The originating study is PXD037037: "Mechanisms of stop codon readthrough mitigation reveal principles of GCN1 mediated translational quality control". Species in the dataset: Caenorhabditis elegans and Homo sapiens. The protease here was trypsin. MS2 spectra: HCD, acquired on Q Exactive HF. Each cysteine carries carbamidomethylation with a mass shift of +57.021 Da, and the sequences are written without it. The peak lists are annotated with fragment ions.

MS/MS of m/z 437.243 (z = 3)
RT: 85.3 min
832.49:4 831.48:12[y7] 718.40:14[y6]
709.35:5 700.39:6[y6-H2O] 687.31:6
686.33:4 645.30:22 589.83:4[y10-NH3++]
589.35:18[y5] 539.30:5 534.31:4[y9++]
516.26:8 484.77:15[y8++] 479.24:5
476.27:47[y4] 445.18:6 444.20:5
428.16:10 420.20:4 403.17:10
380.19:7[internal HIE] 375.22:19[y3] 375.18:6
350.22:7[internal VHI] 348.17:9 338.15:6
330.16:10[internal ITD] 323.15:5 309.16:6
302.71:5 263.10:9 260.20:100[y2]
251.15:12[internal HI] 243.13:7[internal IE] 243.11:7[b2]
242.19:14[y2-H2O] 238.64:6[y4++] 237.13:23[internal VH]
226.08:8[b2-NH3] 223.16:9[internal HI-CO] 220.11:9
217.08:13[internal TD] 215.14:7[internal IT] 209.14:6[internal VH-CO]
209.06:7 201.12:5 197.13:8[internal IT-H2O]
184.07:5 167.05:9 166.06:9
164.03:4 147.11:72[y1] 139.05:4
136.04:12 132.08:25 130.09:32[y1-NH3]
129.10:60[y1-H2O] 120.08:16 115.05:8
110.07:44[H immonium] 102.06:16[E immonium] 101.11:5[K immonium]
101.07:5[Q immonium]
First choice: NQVHIEITDLK (prob. 0.99)
Mods: none | Formula: C57H96N16O19 | Calculated monoisotopic mass: 1308.7038 Da | Intensity explained: 71% | Backbone bonds with an ion: 9 of 10 | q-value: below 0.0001 | Source protein: MARVEL domain-containing protein (CELE_F17H10.2, Q19531) | Protein positions: 236-246 | Measured neutral mass: 1308.707 Da | Residues whose order the peaks leave open: N1-Q2